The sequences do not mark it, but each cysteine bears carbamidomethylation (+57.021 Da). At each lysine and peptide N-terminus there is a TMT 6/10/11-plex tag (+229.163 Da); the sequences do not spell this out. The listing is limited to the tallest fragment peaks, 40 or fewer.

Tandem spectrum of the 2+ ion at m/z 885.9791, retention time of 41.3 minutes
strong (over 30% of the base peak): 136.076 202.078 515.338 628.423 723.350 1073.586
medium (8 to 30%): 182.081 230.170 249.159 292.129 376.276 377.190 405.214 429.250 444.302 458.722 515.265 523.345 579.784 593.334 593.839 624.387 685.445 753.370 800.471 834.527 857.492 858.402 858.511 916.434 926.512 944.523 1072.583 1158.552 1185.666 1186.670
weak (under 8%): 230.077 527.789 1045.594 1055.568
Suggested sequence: TIAIGDGSQIYQLY 0.50; TIAIGDGSQLYQLY 0.50
Mass alone cannot separate the I and L versions.
Measured neutral mass: 1769.944 Da
Peaks accounted for for the first candidate: 136.08 (Imm-Y); 182.08 (y1); 230.08 (internal-GDG); 230.17 (cleaved tag); 405.21 (y3-18); 444.30 (b2); 515.34 (b3); 628.42 (b4); 685.45 (b5); 800.47 (b6); 857.49 (b7); 926.51 (b8-18); 944.52 (b8); 1072.58 (b9); 1073.59 (b9 M+1); 1185.67 (b10); 1186.67 (b10 M+1)

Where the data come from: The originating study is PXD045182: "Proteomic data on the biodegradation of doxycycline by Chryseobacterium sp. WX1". The sample comes from Chryseobacterium sp. P567. Conditions of this sample: strain: WX1; material: cells; time: 24 h; medium: doxycycline degradation medium. The protease here was trypsin. Setup: Orbitrap Exploris 480, HCD.